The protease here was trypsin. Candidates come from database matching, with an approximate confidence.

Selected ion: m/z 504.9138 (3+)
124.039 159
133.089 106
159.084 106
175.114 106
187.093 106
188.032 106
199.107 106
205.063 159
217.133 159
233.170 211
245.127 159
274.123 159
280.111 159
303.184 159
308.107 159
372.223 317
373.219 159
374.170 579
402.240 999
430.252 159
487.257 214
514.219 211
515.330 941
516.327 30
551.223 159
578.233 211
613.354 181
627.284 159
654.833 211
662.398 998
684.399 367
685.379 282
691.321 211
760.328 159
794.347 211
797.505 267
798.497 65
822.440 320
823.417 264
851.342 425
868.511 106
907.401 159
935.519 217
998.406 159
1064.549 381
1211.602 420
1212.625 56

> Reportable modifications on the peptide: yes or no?
Yes, namely oxidation on M2 and carbamidomethylation on C7.

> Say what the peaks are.
175.114 → y1
303.184 → y2
402.240 → y3
515.330 → y4
662.398 → y5
822.440 → y6
935.519 → y7
1064.549 → y8
1211.602 → y9
654.833 → y10^2
205.063 → b2
578.233 → b5
691.321 → b6
851.342 → b7
998.406 → b8
274.123 → a3
217.133 → PF-CO internal
245.127 → PF internal
280.111 → C[+57.0215]F-CO internal
308.107 → C[+57.0215]F internal
374.170 → PFE internal
487.257 → PFEL internal
794.347 → PFELC[+57.0215]F internal
516.327 → y4 M+1
1212.625 → y9 M+1

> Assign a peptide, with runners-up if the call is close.
GM[+15.9949]PFELC[+57.0215]FLVQR 99%

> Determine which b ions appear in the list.
b2, b5, b6, b7 and b8.

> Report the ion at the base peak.
m/z: 402.240 | Ion: y3 | Description: the last 3 residues (VQR), charge 1+

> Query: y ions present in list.
y1, y2, y3, y4, y5, y6, y7, y8, y9 and y10.

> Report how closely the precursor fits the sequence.
Calculation gives m/z 504.9161, hence an error of -4.6 ppm.